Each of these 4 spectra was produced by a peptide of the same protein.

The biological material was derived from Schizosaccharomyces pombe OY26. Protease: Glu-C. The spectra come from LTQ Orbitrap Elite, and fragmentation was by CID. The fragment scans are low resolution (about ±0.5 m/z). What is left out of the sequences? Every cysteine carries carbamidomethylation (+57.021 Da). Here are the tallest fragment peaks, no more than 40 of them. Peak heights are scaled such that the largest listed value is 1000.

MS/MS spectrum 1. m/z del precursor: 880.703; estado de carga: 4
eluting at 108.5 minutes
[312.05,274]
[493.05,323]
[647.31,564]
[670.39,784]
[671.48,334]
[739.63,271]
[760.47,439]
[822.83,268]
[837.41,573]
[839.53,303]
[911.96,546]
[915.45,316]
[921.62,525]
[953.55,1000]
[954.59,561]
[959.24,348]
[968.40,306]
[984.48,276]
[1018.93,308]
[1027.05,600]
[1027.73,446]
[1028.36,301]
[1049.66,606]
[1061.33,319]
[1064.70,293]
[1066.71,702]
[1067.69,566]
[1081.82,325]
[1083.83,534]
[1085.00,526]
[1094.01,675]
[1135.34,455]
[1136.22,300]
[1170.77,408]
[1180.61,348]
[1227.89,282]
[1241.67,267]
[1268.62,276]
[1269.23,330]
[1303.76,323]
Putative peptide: [+42.0106]-AESIARPSVLNATDDDIKNLLAADSHIGSKNLE
Probability correct: 99%
Not ruled out: none
Assigned peaks: 953.55 -> b9 | 670.39 -> b6 | 1066.71 -> b10 | 1027.05 -> y19^2+ or b19^2+ | 1067.69 -> b10 isotope | 647.31 -> y6 | 954.59 -> b9 isotope | 911.96 -> y17^2+ | 1083.83 -> b20^2+ | 1135.34 -> y21^2+ | 760.47 -> y7 | 1170.77 -> y22^2+ or y11 | 1180.61 -> b11 | 671.48 -> b6 isotope | 493.05 -> y9^2+ | 1064.70 -> y30^3+ | 1227.89 -> y23^2+ | 984.48 -> y9 | 1268.62 -> b24^2+ | 312.05 -> b3-H2O | 1241.67 -> y12

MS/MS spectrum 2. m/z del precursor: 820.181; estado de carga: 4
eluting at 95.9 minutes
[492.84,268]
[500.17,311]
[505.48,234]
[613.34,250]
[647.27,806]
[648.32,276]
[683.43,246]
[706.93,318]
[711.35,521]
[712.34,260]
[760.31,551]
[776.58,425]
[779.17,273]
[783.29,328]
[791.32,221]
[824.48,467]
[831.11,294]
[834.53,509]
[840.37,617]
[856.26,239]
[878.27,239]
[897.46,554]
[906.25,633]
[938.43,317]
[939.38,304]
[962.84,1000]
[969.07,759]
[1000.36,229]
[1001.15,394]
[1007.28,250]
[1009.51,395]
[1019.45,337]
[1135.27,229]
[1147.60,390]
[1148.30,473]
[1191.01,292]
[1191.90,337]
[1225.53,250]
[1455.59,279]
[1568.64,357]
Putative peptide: SIARPSVLNATDDDIKNLLAADSHIGSKNLE
Probability correct: 99%
Not ruled out: none
Assigned peaks: 962.84 -> b18^2+ | 647.27 -> y6 | 906.25 -> b17^2+ | 897.46 -> y8 | 760.31 -> y7 | 711.35 -> b7 | 824.48 -> b8 | 1009.51 -> b10 | 1147.60 -> b22^2+ | 1568.64 -> b15 | 1019.45 -> b19^2+ | 938.43 -> b9 | 1191.01 -> b23^2+ | 1455.59 -> b14 | 648.32 -> y6 isotope | 492.84 -> y9^2+ | 712.34 -> b7 isotope | 613.34 -> b12^2+ | 1225.53 -> b12 | 683.43 -> a7 | 505.48 -> b10^2+ | 1135.27 -> y21^2+ | 791.32 -> y15^2+

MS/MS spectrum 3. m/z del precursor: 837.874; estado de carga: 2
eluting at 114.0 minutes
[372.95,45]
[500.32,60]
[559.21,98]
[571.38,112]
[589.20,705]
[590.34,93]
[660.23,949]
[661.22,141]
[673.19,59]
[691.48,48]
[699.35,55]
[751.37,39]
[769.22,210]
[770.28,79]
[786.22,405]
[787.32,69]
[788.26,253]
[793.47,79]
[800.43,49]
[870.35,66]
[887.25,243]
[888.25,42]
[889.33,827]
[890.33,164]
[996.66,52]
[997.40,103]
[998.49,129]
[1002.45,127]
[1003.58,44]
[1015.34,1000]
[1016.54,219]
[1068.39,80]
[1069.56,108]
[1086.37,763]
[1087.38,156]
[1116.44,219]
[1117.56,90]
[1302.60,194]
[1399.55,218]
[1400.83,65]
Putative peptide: GDAEWNITGAAPSEWA
Probability correct: 99%
Not ruled out: none
Assigned peaks: 1015.34 -> b10 | 660.23 -> y6 | 889.33 -> y9 | 1086.37 -> b11 | 589.20 -> y5 | 786.22 -> b7 | 788.26 -> y8 | 887.25 -> b8 | 1016.54 -> b10 isotope | 1116.44 -> y11 | 1399.55 -> b14 | 769.22 -> b7-NH3 | 1302.60 -> y12 | 890.33 -> y9 isotope | 1087.38 -> b11 isotope | 661.22 -> y6 isotope | 998.49 -> b10-NH3 | 1002.45 -> y10 | 997.40 -> b10-H2O | 559.21 -> b5 | 590.34 -> y5 isotope | 1117.56 -> y11 isotope | 1068.39 -> b11-H2O | 787.32 -> b7 isotope | 870.35 -> b8-NH3 | 673.19 -> b6 | 372.95 -> b4 | 1003.58 -> y10 isotope | 888.25 -> b8 isotope

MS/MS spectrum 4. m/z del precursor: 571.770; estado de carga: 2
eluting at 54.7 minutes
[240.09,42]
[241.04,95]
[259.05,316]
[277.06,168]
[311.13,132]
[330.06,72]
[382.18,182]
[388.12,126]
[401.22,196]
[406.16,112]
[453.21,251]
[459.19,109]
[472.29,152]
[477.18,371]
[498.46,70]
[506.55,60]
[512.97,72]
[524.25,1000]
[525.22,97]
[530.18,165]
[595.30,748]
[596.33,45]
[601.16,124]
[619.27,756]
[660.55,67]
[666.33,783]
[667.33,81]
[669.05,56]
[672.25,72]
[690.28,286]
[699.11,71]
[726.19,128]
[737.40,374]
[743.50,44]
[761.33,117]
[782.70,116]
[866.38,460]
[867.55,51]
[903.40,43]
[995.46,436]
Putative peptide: [-17.0265]-QKAAAAAAAEEE
Probability correct: 99%
Not ruled out: none
Assigned peaks: 524.25 -> b6 | 666.33 -> b8 | 619.27 -> y6 | 595.30 -> b7 | 866.38 -> b10 | 995.46 -> b11 | 737.40 -> b9 | 477.18 -> y4 | 259.05 -> y2-H2O | 690.28 -> y7 | 453.21 -> b5 | 382.18 -> b4 | 277.06 -> y2 | 530.18 -> y5-H2O | 311.13 -> b3 | 388.12 -> y3-H2O | 601.16 -> y6-H2O | 761.33 -> y8 | 406.16 -> y3 | 459.19 -> y4-H2O | 525.22 -> b6 isotope | 667.33 -> b8 isotope | 672.25 -> y7-H2O | 498.46 -> b11^2+ | 867.55 -> b10 isotope | 596.33 -> b7 isotope | 903.40 -> y10 | 240.09 -> b2

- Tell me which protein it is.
  Small ribosomal subunit protein uS2B (rps002, Q9P546).

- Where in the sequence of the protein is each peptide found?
  AESIARPSVLNATDDDIKNLLAADSHIGSKNLE (2-34), SIARPSVLNATDDDIKNLLAADSHIGSKNLE (4-34), QKAAAAAAAEEE (219-230), GDAEWNITGAAPSEWA (272-287).

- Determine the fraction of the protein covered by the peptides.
  covered=61; length=287 residues; coverage=21%